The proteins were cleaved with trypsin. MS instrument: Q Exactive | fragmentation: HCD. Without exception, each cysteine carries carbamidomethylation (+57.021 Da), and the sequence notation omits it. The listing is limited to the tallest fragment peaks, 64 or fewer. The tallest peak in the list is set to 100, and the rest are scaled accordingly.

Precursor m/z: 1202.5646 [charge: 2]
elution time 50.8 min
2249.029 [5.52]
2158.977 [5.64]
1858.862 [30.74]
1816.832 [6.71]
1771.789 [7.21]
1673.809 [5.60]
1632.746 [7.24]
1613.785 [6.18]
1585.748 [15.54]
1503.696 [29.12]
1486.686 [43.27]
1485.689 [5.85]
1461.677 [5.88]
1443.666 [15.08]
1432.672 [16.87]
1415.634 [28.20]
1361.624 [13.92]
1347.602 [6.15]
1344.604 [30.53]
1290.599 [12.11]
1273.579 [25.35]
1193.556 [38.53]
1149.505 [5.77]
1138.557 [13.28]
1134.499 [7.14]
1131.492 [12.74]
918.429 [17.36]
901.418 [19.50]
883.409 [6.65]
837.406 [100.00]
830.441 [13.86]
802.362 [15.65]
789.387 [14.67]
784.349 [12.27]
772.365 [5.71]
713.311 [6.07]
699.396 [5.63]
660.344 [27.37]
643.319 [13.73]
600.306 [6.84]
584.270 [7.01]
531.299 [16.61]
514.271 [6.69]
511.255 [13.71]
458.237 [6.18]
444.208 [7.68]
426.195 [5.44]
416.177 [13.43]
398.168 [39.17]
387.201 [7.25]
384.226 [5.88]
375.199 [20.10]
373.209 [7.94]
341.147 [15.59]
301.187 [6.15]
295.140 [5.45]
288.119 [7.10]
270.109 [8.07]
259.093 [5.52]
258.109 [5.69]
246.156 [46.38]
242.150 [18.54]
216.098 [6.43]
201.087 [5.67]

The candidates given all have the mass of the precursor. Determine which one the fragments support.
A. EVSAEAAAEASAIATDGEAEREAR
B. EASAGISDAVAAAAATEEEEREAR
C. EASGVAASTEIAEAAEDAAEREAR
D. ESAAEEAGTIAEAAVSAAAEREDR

Answer: B, EASAGISDAVAAAAATEEEEREAR. The matched b and y ions number 5 for A, 19 for B, 8 for C and 1 for D.

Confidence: confident
Matched peaks: 246.156 y2, 375.199 y3, 531.299 y4, 660.344 y5, 789.387 y6, 918.429 y7, 1290.599 y11, 1361.624 y12, 1432.672 y13, 1503.696 y14, 1673.809 y16, 837.406 y16²⁺, 201.087 b2, 288.119 b3, 416.177 b5, 802.362 b9, 901.418 b10, 1486.686 b17, 2158.977 b22, 514.271 y4-NH3, 643.319 y5-NH3, 772.365 y6-NH3, 1131.492 y9-NH3, 1273.579 y11-NH3, 1344.604 y12-NH3, 1415.634 y13-NH3, 1485.689 y14-H2O, 1585.748 y15-NH3, 1771.789 y17-NH3, 1858.862 y18-NH3, 270.109 b3-H2O, 341.147 b4-H2O, 398.168 b5-H2O, 511.255 b6-H2O, 713.311 b8-H2O, 784.349 b9-H2O, 883.409 b10-H2O, 1193.556 precursor-H2O²⁺, 216.098 internal-SAG, 242.150 internal-AGI, 259.093 internal-EE